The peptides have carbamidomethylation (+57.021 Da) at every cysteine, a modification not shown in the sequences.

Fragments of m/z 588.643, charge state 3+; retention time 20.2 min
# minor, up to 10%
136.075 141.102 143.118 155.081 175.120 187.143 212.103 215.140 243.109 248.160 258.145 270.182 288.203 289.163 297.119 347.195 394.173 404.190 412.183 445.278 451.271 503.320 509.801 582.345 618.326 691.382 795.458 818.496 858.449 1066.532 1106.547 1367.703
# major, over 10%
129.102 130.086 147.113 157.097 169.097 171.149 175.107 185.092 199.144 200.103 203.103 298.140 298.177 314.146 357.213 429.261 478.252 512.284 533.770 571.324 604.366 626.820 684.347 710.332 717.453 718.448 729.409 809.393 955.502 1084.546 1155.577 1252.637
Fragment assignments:
147.11  y(1) +K
445.28  y(4) +QAV
729.41  y(6) +FH
858.45  y(7) +E
955.50  y(8) +P
478.25  y(8)^2
1084.55  y(9) +E
1155.58  y(10) +A
1252.64  y(11) +P
626.82  y(11)^2
199.14  b(2) +VV
270.18  b(3) +A
512.28  b(5) +QN
129.10  y(1)-18
130.09  y(1)-17
1066.53  y(9)-18
533.77  y(9)-18^2
171.15  a(2)
141.10  internal-PA-28
169.10  internal-PA
200.10  internal-AQ
212.10  internal-NP
243.11  internal-QN
298.14  internal-PAE
314.15  internal-AQN
412.18  internal-NPAE
710.33  internal-PEFHQA
Interpretation: VVAQNPAEPEFHQAVK (prob. 99%)
Mods: none
Calculated monoisotopic mass: 1762.9002 Da
Share of listed intensity explained: 55%
Backbone bonds with an ion: 10 of 15
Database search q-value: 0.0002
Taxon: Anaerostipes caccae
Order taken from the database: Q4-N5, F11-H12, Q13-V15

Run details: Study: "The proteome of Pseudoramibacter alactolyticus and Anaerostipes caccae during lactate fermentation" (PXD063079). Species listed for the study: Anaerostipes caccae and Pseudoramibacter alactolyticus. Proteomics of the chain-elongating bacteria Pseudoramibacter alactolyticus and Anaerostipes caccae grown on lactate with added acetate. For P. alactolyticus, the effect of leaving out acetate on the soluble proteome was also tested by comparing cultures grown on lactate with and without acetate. Conditions of this sample: material: cells; time: mid-exponential phase. Enzymatic digestion was performed using trypsin. MS2 spectra: HCD, acquired on Q Exactive.